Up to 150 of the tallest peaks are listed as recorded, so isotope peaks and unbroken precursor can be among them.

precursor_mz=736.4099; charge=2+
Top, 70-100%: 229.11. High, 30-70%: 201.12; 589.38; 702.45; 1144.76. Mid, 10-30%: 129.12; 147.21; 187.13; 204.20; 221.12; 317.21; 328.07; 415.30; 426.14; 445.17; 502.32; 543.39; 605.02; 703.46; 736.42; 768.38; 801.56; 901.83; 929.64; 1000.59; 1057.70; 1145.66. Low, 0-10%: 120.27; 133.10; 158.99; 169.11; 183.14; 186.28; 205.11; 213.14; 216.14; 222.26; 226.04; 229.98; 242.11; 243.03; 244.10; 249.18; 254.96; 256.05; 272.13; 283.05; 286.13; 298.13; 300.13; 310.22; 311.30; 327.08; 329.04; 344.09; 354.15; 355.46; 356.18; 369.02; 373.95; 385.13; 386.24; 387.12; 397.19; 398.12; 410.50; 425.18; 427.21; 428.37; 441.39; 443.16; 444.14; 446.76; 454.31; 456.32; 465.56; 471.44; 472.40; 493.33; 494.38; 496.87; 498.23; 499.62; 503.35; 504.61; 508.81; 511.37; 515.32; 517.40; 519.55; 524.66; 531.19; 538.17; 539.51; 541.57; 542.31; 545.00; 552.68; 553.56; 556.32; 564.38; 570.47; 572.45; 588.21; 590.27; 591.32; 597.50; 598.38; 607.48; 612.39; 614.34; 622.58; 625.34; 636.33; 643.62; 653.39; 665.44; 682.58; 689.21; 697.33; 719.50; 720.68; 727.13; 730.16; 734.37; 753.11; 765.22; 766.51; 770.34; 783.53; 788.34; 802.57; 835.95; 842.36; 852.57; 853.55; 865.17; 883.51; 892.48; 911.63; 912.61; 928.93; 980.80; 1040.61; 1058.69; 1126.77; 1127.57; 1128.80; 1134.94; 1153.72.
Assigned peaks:
- y1 +K, 147.21
- y2 +G, 204.20
- y3 +L, 317.21
- y5 +GQ, 502.32
- y6 +S, 589.38
- y7 +L, 702.45
- y8 +V, 801.56
- y9 +Q, 929.64
- y10 +A, 1000.59
- y11 +G, 1057.70
- y12 +S, 1144.76
- b2 +DL, 229.11
- b4 +VS, 415.30
- b6 +GA, 543.39
- b9 +QVL, 883.51
- y1-H2O, 129.12
- y2-NH3, 187.13
- y8-H2O, 783.53
- y9-H2O, 911.63
- y9-NH3, 912.61
- y11-NH3, 1040.61
- b3-H2O, 310.22
- b5-H2O, 454.31
- b7-H2O, 653.39
- a2, 201.12
- a6, 515.32
- a3 or y3-NH3, 300.13
- y5 isotope, 503.35
- y6 isotope, 590.27
- y7 isotope, 703.46
- y8 isotope, 802.57
- y11 isotope, 1058.69
- y12 isotope, 1145.66
Assignment: DLVSGAQVLSGQLGK (very high)
Molecular formula: C63H110N18O22 | Bond coverage: 12 of 14 | From protein: Helix-turn-helix transcriptional regulator (BK022_13645, A0A1S1P4R0) | Location: 15-29 | Protein's organism: Methylorubrum extorquens | Observed mass: 1470.805 Da | Stretches of unproven order: D1-L2, G11-Q12

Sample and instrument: Sample species: Methylorubrum extorquens PA1. The sample: strain: PA1; material: bacterial cells. Enzyme used for proteolysis: trypsin. MS2 spectra: HCD, acquired on Orbitrap Fusion. Fragment tolerance: 0.5 m/z.